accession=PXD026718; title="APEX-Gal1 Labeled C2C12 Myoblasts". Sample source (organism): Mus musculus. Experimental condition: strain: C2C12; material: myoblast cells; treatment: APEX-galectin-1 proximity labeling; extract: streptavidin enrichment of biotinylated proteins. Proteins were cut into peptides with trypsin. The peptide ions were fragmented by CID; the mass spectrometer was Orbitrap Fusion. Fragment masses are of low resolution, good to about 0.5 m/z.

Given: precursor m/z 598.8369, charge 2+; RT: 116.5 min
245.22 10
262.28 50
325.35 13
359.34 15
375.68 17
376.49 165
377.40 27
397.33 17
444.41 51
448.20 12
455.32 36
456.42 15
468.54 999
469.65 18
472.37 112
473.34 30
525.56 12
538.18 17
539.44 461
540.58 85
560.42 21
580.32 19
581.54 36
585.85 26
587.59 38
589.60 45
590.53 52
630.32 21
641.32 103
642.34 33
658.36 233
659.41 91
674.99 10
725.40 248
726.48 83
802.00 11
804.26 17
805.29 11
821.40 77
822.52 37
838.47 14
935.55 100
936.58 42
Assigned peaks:
b2	262.28
y1	376.49
y1 isotope	377.40
a4	444.41
b4-NH3	455.32
y5 2+	468.54
b4	472.37
b4 isotope	473.34
y2	539.44
y2 isotope	540.58
a5	630.32
b5-NH3	641.32
b5-NH3 isotope	642.34
b5	658.36
b5 isotope	659.41
y3	725.40
y3 isotope	726.48
b6	821.40
b6 isotope	822.52
y5	935.55
y5 isotope	936.58
Top hit: FNPLWYK[+229.1629], confident
Modifications: a TMT 6/10/11-plex tag on K7; Calculated monoisotopic mass: 1195.6593 Da; Precursor error: -0.0 ppm; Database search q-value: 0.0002; From protein: Ectonucleotide pyrophosphatase/phosphodiesterase family member 1 (Enpp1, P06802); Organism: Mus musculus; Neutral mass: 1195.659 Da